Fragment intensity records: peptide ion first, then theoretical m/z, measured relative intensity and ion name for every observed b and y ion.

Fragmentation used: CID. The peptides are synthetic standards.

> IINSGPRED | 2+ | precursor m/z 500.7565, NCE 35
227.175	25	b2
330.651	4	y6^2
341.218	10	b3
369.716	2	b7^2
387.672	8	y7^2
419.188	2	y3
428.250	9	b4
434.238	15	b8^2
444.215	6	y8^2
485.272	7	b5
516.241	17	y4
573.263	22	y5
660.295	21	y6
738.426	3	b7
774.338	100	y7
867.468	2	b8
887.422	3	y8

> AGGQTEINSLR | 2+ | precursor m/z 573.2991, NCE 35
175.119	8	y1
186.087	11	b3
288.203	12	y2
314.146	22	b4
375.235	31	y3
415.194	13	b5
416.730	4	y7^2
480.759	10	y8^2
489.278	75	y4
509.270	22	y9^2
537.781	10	y10^2
544.236	27	b6
602.362	92	y5
657.320	23	b7
731.405	65	y6
771.363	10	b8
832.452	100	y7
858.395	5	b9
960.511	2	y8
971.479	9	b10
1017.532	1	y9

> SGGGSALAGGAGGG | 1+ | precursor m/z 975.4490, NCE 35
375.162	3	y6
446.199	41	y7
530.257	11	b7
559.283	28	y8
601.294	43	b8
630.321	15	y9
658.315	16	b9
715.337	26	b10
717.353	5	y10
774.374	7	y11
786.374	100	b11
831.396	18	y12
843.396	52	b12
888.417	2	y13
900.417	56	b13

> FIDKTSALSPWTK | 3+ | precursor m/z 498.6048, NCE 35
261.160	13	b2
266.150	7	y4^2
309.666	10	y5^2
366.208	6	y6^2
376.187	1	b3
382.203	7	b7^2
401.727	1	y7^2
434.240	3	y3
438.745	15	b8^2
445.243	1	y8^2
482.261	10	b9^2
504.282	1	b4
531.293	39	y4
559.814	2	y10^2
605.329	1	b5
617.327	100	y11^2
618.325	56	y5
623.827	2	b11^2
674.351	12	b12^2
692.361	3	b6
731.409	10	y6
763.398	19	b7
802.446	1	y7
876.483	7	b8
963.515	2	b9